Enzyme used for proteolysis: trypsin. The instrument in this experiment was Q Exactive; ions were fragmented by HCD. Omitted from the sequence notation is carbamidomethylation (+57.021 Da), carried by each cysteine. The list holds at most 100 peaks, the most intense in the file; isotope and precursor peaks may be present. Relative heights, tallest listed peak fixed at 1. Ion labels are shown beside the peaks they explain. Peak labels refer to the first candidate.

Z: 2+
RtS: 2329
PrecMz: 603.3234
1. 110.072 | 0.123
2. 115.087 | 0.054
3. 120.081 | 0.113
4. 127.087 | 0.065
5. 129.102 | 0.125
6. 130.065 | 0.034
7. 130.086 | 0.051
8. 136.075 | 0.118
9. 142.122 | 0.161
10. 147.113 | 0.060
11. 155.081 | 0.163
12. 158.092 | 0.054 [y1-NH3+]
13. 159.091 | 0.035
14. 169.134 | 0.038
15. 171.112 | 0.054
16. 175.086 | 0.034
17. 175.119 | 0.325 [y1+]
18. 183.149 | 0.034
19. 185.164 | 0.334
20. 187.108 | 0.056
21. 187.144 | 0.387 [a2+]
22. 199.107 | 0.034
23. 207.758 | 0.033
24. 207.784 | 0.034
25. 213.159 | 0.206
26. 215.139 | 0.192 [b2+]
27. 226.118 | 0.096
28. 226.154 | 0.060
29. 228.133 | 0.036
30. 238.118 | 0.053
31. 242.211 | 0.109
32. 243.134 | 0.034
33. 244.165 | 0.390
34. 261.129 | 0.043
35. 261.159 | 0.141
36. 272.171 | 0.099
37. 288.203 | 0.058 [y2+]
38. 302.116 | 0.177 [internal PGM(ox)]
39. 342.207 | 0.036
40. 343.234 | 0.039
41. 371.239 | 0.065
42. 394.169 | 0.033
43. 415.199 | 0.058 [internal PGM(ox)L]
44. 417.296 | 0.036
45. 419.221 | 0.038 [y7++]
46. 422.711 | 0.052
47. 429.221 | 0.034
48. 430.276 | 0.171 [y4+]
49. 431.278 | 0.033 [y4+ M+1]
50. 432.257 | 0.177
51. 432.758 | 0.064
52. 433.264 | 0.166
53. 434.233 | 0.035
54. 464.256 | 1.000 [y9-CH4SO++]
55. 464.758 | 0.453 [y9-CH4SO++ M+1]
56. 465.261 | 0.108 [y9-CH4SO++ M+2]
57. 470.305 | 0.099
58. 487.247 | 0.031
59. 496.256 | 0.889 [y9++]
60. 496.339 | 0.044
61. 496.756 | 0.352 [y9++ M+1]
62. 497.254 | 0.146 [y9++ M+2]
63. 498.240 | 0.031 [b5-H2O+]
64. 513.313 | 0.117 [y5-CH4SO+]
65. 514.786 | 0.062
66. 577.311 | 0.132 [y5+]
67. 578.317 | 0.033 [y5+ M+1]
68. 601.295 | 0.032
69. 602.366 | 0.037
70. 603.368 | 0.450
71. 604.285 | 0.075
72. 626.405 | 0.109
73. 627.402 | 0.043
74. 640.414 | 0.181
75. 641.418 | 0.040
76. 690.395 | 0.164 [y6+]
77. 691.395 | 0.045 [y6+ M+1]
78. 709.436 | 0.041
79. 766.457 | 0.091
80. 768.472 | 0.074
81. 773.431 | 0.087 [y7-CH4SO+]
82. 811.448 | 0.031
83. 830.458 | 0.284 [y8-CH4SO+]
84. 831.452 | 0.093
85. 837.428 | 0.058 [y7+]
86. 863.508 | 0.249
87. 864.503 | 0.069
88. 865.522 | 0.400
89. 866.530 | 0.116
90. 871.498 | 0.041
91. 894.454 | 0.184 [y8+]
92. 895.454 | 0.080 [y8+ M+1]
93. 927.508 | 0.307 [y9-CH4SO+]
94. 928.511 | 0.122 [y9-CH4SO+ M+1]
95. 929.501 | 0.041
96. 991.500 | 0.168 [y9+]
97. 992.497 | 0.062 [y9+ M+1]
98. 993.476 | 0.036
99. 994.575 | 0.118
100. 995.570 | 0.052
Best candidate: ITPGM(ox)LM(ox)AALR
Certainty: high, 99%
Explained intensity: 50%; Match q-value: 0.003; Neutral mass: 1204.632 Da; Order taken from the database: I1-T2